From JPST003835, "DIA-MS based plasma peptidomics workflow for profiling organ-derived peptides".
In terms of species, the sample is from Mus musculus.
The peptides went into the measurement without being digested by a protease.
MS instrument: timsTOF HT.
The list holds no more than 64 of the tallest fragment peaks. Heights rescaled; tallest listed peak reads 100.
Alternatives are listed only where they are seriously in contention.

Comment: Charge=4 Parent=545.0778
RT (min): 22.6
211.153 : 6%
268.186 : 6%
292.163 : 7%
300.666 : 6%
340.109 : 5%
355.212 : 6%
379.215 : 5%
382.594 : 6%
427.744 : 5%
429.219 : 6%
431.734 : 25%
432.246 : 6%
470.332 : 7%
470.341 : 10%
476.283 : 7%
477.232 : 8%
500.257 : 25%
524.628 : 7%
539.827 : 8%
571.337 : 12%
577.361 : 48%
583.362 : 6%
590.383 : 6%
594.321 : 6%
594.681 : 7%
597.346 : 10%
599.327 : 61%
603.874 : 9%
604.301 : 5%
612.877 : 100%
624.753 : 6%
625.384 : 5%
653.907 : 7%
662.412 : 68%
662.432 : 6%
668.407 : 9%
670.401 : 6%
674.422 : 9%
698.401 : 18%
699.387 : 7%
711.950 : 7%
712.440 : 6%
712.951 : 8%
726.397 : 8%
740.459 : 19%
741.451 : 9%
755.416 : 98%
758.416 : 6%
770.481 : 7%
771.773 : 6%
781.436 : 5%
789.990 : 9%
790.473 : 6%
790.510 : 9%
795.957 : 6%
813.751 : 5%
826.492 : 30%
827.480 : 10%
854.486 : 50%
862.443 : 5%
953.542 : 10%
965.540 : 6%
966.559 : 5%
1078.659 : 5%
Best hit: SANRAVVGVVAGGGRIDKPILK
Chance of being right: 90%
Chemical formula: C95H169N31O27
Intensity explained: 65%
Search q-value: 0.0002
From protein: Large ribosomal subunit protein uL2 (Rpl8, P62918)
Taxon: Mus musculus
Neutral mass: 2176.282 Da
Fragment assignments:
- 427.744: b9++
- 429.219: b4+
- 470.332: y4+
- 500.257: b5+
- 577.361: y11++
- 599.327: b6+
- 603.874: y12-H2O++
- 612.877: y12++
- 653.907: y13-NH3++
- 662.412: y13++
- 670.401: a7+
- 698.401: b7+
- 711.950: y14++
- 740.459: y15++
- 755.416: b8+
- 781.436: b17-H2O++
- 789.990: y16++
- 826.492: a9+
- 854.486: b9+
- 953.542: b10+
- 1078.659: y10-H2O+